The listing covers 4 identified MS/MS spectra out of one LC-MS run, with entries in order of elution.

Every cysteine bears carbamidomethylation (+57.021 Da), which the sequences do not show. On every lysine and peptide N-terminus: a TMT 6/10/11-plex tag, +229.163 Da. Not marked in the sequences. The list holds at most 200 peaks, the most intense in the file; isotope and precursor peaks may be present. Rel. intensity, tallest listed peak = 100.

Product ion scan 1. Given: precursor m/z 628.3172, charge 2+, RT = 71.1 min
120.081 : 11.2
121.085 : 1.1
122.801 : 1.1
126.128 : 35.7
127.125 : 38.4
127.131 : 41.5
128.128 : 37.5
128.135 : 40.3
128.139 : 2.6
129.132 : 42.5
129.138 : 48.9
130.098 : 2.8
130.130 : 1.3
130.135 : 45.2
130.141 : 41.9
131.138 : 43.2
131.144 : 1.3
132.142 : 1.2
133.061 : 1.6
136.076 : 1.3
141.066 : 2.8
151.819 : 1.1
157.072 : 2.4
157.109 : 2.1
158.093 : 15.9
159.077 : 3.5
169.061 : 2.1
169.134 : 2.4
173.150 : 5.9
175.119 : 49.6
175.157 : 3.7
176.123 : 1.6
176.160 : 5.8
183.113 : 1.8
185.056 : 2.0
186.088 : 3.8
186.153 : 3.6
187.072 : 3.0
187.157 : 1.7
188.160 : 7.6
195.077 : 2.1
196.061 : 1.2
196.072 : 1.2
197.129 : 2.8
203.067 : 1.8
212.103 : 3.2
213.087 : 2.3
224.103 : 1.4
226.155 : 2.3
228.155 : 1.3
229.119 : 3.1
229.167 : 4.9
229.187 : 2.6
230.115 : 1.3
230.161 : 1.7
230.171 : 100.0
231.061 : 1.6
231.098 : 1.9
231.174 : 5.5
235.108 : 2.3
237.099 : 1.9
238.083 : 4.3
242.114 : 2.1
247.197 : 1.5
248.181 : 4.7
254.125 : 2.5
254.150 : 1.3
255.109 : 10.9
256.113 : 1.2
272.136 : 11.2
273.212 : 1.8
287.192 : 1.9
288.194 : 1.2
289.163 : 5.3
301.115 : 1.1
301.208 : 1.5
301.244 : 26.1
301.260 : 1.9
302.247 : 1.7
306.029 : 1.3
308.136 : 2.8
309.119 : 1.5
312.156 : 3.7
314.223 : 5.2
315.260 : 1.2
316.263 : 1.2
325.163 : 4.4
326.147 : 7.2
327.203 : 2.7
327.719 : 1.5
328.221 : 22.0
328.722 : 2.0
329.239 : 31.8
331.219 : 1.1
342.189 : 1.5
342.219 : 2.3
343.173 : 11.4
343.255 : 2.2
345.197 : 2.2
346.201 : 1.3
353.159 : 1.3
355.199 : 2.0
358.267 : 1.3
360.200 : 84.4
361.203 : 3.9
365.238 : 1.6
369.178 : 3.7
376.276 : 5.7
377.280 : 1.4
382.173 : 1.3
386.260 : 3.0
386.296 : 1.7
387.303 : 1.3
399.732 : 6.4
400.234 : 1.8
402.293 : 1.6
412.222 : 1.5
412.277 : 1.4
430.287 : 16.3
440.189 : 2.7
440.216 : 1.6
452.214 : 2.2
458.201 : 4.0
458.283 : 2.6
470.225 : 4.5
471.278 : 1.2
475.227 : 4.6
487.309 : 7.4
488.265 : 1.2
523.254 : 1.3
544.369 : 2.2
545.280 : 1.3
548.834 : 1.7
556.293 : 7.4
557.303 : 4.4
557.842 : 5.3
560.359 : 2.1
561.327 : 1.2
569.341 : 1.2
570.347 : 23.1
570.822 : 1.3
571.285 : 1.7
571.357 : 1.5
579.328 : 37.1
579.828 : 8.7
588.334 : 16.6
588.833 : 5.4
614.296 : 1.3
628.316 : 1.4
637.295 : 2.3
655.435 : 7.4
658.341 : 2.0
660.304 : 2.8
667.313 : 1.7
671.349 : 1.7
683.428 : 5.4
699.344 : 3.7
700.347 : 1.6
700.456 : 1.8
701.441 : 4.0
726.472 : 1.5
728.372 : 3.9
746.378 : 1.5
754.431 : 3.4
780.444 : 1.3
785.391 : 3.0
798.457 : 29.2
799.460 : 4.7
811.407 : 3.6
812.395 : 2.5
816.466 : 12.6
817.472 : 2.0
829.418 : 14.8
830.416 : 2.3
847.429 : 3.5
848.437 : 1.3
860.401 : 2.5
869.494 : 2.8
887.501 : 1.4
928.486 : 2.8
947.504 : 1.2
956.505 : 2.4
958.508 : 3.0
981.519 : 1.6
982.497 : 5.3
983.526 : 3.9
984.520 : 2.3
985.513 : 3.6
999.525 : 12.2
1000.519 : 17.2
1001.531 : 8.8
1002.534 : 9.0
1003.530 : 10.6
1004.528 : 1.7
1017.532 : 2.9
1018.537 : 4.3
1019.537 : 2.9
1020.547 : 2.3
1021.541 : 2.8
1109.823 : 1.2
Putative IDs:
#1 VTGT(+79.97)LDANR [99%]
Peaks accounted for: 175.119 y1, 289.163 y2, 360.200 y3, 475.227 y4, 329.239 b1, 430.287 b2, 487.309 b3, 157.109 y1-H2O, 158.093 y1-NH3, 272.136 y2-NH3, 342.189 y3-H2O, 343.173 y3-NH3, 458.201 y4-NH3, 571.285 y5-NH3, 671.349 y6-H3PO4, 728.372 y7-H3PO4, 829.418 y8-H3PO4, 412.277 b2-H2O, 570.347 b4-H3PO4, 683.428 b5-H3PO4, 798.457 b6-H3PO4, 869.494 b7-H3PO4, 301.244 a1, 402.293 a2, 579.328 prec-H3PO4²⁺, 628.316 prec²⁺, 141.066 internal TG-H2O, 159.077 internal TG, 186.088 internal AN, 187.072 internal DA, 229.119 internal LD, 301.115 internal DAN, 230.171 whole tag, 126.128 tag reporter, 127.125 tag reporter, 127.131 tag reporter, 128.128 tag reporter, 128.135 tag reporter, 128.139 tag reporter, 129.132 tag reporter, 129.138 tag reporter, 130.130 tag reporter, 130.135 tag reporter, 130.141 tag reporter, 131.138 tag reporter, 131.144 tag reporter, 132.142 tag reporter 13C, 176.123 y1 13C, 231.174 whole tag 13C, 302.247 a1 13C, 361.203 y3 13C, 579.828 prec-H3PO4²⁺ 13C, 799.460 b6-H3PO4 13C, 830.416 y8-H3PO4 13C

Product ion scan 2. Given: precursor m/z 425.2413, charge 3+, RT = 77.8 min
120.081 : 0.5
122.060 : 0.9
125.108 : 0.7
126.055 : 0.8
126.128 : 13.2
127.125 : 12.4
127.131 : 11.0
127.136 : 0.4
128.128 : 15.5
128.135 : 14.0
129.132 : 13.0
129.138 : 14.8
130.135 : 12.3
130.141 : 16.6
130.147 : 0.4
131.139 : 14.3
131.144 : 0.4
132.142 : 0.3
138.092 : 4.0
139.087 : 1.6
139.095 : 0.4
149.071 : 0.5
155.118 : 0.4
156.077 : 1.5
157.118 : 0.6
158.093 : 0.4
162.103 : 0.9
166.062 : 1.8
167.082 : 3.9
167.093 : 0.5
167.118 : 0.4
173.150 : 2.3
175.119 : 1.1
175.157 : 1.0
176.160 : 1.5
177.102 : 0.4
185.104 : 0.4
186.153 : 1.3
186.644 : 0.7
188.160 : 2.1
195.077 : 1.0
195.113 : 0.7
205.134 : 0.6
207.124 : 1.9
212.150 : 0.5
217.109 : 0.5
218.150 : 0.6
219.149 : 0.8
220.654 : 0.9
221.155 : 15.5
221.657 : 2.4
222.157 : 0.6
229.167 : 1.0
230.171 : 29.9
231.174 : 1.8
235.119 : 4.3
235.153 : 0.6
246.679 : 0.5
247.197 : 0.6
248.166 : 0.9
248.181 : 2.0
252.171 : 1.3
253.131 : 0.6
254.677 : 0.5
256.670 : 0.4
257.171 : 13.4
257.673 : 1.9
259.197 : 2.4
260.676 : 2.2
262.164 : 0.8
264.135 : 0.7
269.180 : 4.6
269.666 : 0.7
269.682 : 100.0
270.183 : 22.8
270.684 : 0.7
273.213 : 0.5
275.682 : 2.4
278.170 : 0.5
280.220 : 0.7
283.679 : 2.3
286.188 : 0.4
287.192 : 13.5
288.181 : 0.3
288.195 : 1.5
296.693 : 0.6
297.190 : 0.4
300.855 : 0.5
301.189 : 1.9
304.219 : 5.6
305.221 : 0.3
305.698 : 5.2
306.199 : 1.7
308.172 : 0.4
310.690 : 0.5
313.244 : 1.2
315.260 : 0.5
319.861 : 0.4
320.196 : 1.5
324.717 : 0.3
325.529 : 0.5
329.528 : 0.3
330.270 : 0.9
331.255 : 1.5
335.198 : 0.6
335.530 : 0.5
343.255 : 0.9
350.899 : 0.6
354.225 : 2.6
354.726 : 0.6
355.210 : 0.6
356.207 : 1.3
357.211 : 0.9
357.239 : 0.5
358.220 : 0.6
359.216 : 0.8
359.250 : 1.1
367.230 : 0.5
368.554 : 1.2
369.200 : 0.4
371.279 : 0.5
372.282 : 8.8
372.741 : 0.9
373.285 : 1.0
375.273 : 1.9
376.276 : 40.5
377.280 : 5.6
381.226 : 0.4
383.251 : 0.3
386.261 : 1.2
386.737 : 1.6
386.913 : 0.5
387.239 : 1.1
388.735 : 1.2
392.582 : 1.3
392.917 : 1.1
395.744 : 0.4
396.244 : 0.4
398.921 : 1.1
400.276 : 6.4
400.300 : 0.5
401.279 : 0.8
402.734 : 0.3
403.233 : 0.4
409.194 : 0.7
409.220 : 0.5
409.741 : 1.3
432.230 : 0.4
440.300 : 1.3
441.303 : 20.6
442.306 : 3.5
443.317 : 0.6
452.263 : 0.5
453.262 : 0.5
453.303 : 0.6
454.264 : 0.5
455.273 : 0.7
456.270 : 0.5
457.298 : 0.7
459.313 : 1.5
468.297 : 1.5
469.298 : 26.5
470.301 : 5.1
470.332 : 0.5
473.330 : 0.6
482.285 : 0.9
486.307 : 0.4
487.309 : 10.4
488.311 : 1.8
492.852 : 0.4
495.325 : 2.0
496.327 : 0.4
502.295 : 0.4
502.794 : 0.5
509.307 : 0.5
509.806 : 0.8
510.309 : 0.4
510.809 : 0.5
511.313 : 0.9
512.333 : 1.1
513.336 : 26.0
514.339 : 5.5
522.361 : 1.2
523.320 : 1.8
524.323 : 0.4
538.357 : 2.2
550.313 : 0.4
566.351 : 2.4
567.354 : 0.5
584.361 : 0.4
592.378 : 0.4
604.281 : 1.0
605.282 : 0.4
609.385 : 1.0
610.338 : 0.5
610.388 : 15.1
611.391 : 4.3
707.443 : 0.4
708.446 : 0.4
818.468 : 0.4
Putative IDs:
#1 GLS(+79.97)PPHK [99%]
Peaks accounted for: 376.276 y1, 513.336 y2, 257.171 y2²⁺, 610.388 y3, 305.698 y3²⁺, 707.443 y4, 354.225 y4²⁺, 287.192 b1, 400.276 b2, 359.250 y1-NH3, 495.325 y2-H2O, 592.378 y3-H2O, 388.735 y5-H3PO4²⁺, 469.298 b3-H3PO4, 566.351 b4-H3PO4, 259.197 a1, 372.282 a2, 392.582 prec-H3PO4³⁺, 230.171 whole tag, 126.128 tag reporter, 127.125 tag reporter, 127.131 tag reporter, 127.136 tag reporter, 128.128 tag reporter, 128.135 tag reporter, 129.132 tag reporter, 129.138 tag reporter, 130.135 tag reporter, 130.141 tag reporter, 130.147 tag reporter, 131.139 tag reporter, 131.144 tag reporter, 132.142 tag reporter 13C, 231.174 whole tag 13C, 257.673 y2²⁺ 13C, 288.195 b1 13C, 306.199 y3²⁺ 13C, 354.726 y4²⁺ 13C, 373.285 a2 13C, 377.280 y1 13C, 392.917 prec-H3PO4³⁺ 13C, 401.279 b2 13C, 470.301 b3-H3PO4 13C, 496.327 y2-H2O 13C, 514.339 y2 13C, 567.354 b4-H3PO4 13C, 611.391 y3 13C, 708.446 y4 13C

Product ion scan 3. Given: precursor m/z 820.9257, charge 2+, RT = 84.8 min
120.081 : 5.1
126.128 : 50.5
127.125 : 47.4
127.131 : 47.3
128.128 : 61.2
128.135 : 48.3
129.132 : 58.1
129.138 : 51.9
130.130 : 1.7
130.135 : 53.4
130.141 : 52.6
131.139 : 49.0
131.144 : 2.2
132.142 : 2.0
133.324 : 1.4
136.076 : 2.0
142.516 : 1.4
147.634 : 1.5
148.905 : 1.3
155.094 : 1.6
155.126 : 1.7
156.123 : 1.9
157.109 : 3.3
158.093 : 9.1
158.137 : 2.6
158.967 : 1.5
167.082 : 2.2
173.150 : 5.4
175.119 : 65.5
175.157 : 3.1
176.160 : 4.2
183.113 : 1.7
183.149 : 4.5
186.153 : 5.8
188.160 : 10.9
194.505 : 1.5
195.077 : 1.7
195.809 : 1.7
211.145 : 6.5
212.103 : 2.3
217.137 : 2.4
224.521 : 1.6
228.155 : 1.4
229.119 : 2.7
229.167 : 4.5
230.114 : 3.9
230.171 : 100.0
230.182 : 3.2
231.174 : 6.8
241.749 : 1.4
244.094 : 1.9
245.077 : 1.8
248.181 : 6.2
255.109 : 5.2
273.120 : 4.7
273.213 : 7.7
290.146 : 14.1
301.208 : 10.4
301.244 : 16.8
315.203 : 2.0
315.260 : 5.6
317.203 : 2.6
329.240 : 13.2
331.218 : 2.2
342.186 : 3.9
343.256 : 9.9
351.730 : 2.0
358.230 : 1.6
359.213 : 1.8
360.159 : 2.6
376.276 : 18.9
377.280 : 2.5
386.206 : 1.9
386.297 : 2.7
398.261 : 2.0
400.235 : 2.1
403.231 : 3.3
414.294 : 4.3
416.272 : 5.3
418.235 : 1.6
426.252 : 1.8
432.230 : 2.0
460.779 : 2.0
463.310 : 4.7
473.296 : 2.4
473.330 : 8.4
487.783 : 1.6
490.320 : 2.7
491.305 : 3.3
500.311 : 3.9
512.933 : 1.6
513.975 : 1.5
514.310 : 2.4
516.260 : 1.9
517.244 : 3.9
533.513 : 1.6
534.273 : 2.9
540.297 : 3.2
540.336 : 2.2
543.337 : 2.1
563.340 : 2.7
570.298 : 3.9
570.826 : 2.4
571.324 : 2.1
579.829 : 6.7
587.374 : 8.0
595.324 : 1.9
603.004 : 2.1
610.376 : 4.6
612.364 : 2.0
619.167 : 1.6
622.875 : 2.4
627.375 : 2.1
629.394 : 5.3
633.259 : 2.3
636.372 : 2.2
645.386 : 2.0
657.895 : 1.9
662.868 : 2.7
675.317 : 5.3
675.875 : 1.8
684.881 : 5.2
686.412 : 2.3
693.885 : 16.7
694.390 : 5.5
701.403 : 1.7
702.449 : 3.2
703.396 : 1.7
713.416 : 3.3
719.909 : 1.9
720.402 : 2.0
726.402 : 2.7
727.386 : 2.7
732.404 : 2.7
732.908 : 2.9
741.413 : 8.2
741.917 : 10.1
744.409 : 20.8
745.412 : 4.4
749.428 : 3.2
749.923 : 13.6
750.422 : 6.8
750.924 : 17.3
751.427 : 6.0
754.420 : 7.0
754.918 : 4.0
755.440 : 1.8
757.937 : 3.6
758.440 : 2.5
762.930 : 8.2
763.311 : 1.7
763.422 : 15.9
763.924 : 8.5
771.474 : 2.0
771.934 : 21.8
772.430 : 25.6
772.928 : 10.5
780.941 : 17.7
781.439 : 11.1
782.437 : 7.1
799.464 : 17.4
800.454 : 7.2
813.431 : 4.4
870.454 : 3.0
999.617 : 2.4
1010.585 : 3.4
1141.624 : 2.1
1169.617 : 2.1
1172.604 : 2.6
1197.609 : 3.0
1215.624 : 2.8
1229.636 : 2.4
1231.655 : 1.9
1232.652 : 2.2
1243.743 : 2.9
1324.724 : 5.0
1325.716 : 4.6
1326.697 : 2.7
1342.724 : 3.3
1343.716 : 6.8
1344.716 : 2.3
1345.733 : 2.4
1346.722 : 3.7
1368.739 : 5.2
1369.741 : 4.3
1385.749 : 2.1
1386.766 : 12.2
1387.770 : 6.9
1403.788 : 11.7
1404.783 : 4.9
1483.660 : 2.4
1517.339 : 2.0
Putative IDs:
#1 VSGRTS(+79.97)PLMLDR [99%]
Peaks accounted for: 175.119 y1, 290.146 y2, 403.231 y3, 534.273 y4, 744.409 y6, 329.240 b1, 416.272 b2, 473.296 b3, 629.394 b4, 157.109 y1-H2O, 158.093 y1-NH3, 273.120 y2-NH3, 386.206 y3-NH3, 516.260 y4-H2O, 517.244 y4-NH3, 726.402 y6-H2O, 727.386 y6-NH3, 813.431 y7-H3PO4, 398.261 b2-H2O, 612.364 b4-NH3, 713.416 b5-NH3, 799.464 b6-H3PO4, 400.235 b6-H3PO4²⁺, 570.826 b9-H3PO4²⁺, 684.881 b11-H3PO4²⁺, 301.244 a1, 771.934 prec-H3PO4²⁺, 342.186 internal PLM, 360.159 internal MLD, 570.298 internal PLMLD, 230.171 whole tag, 126.128 tag reporter, 127.125 tag reporter, 127.131 tag reporter, 128.128 tag reporter, 128.135 tag reporter, 129.132 tag reporter, 129.138 tag reporter, 130.130 tag reporter, 130.135 tag reporter, 130.141 tag reporter, 131.139 tag reporter, 131.144 tag reporter, 132.142 tag reporter 13C, 231.174 whole tag 13C, 571.324 b9-H3PO4²⁺ 13C, 745.412 y6 13C, 772.430 prec-H3PO4²⁺ 13C, 772.928 prec-H3PO4²⁺ 13C2

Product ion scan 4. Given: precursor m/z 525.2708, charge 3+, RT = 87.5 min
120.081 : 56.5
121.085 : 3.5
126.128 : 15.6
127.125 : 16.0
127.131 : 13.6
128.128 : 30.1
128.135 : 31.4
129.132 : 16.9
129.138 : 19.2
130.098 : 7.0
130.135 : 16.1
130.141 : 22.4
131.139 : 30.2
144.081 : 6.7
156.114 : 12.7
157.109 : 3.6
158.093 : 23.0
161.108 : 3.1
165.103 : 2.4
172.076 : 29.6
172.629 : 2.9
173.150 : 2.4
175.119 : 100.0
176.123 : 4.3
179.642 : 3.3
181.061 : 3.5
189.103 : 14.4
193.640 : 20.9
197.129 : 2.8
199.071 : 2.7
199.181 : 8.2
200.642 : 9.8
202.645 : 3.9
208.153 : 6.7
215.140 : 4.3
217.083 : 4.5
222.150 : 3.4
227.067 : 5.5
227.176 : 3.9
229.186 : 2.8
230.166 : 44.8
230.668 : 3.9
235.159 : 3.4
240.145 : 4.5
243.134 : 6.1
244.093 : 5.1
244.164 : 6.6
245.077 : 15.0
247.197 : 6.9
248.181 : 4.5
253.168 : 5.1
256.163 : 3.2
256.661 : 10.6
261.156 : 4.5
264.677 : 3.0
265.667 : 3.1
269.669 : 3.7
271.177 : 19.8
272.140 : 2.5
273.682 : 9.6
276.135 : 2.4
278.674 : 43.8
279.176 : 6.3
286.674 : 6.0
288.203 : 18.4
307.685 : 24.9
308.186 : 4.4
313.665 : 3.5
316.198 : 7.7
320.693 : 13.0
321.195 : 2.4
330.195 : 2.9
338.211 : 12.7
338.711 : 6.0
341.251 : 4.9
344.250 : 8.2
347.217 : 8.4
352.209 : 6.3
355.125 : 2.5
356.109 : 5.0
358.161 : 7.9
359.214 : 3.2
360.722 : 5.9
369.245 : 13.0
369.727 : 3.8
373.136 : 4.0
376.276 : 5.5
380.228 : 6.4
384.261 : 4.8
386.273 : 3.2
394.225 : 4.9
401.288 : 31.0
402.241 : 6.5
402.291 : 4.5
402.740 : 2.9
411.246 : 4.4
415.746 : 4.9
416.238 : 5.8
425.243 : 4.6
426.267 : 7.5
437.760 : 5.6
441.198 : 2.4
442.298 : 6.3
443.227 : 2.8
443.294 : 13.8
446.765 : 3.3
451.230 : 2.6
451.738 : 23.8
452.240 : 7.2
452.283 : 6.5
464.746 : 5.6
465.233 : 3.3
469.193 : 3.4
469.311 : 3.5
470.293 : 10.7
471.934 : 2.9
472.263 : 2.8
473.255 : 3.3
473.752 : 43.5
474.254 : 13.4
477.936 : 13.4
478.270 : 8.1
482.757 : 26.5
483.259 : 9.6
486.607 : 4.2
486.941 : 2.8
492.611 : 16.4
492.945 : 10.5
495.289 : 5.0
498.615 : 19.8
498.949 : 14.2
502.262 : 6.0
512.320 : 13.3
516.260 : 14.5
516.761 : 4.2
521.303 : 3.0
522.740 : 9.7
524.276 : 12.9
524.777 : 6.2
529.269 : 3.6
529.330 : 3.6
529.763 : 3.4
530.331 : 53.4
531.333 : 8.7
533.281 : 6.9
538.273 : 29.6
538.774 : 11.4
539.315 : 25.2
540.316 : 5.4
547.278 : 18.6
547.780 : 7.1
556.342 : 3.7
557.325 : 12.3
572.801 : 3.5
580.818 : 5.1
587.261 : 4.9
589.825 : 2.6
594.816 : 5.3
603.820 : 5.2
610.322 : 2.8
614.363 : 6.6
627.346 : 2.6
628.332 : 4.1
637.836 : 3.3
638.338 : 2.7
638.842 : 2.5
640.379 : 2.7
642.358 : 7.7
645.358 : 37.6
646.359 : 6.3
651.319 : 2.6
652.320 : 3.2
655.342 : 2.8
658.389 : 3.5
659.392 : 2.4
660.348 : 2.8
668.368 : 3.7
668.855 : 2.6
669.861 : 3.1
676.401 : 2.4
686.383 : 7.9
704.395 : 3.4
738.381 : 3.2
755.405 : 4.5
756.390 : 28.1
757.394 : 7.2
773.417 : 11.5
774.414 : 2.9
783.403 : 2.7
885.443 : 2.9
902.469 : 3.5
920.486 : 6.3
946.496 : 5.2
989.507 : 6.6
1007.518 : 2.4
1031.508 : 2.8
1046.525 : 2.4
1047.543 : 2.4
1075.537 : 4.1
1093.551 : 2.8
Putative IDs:
#1 RTS(+79.97)FQDELIR [98%]
Peaks accounted for: 175.119 y1, 288.203 y2, 401.288 y3, 530.331 y4, 265.667 y4²⁺, 645.358 y5, 773.417 y6, 920.486 y7, 386.273 b1, 193.640 b1²⁺, 244.164 b2²⁺, 522.740 b6²⁺, 587.261 b7²⁺, 157.109 y1-H2O, 158.093 y1-NH3, 271.177 y2-NH3, 384.261 y3-NH3, 512.320 y4-H2O, 256.661 y4-H2O²⁺, 627.346 y5-H2O, 628.332 y5-NH3, 755.405 y6-H2O, 756.390 y6-NH3, 902.469 y7-H2O, 451.738 y7-H2O²⁺, 989.507 y8-H3PO4, 469.311 b2-H2O, 470.293 b2-NH3, 235.159 b2-H2O²⁺, 556.342 b3-H3PO4, 278.674 b3-H3PO4²⁺, 352.209 b4-H3PO4²⁺, 416.238 b5-H3PO4²⁺, 946.496 b6-H3PO4, 473.752 b6-H3PO4²⁺, 1075.537 b7-H3PO4, 538.273 b7-H3PO4²⁺, 594.816 b8-H3PO4²⁺, 492.611 prec-H3PO4³⁺, 199.181 internal LI-CO, 215.140 internal EL-CO, 217.083 internal DE-CO, 227.067 internal DE-H2O, 227.176 internal LI, 243.134 internal EL, 244.093 internal QD, 245.077 internal DE, 276.135 internal FQ, 355.125 internal QDE-H2O, 358.161 internal DEL, 373.136 internal QDE, 120.081 imm F, 126.128 tag reporter, 127.125 tag reporter, 127.131 tag reporter, 128.128 tag reporter, 128.135 tag reporter, 129.132 tag reporter, 129.138 tag reporter, 130.135 tag reporter, 130.141 tag reporter, 131.139 tag reporter, 121.085 imm F 13C, 176.123 y1 13C, 279.176 b3-H3PO4²⁺ 13C, 402.291 y3 13C, 452.240 y7-H2O²⁺ 13C, 474.254 b6-H3PO4²⁺ 13C, 492.945 prec-H3PO4³⁺ 13C, 531.333 y4 13C, 538.774 b7-H3PO4²⁺ 13C, 646.359 y5 13C, 757.394 y6-NH3 13C, 774.414 y6 13C

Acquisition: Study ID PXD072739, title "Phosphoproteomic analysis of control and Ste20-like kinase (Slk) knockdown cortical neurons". Origin (species): Mus musculus. The study asks which phosphorylation sites in mouse cortical neurons depend on the kinase SLK. Cultured neurons were transduced with control or shRNA against Slk lentivirus (5 replicates each), TMT10plex-labelled, combined, phospho-enriched and fractionated, so each run holds all conditions mixed. Sample conditions: material: cultured cortical neurons; time: 14-15 days in vitro; medium: Basal Medium Eagle with B-27, FBS, glucose, L-glutamine; extract: phosphopeptide enrichment; mixed conditions: control vector (channels 126-128C) and Slk knockdown shRNA (channels 129N-131). Digestion was done with trypsin. The spectra come from Q Exactive, and fragmentation was by HCD.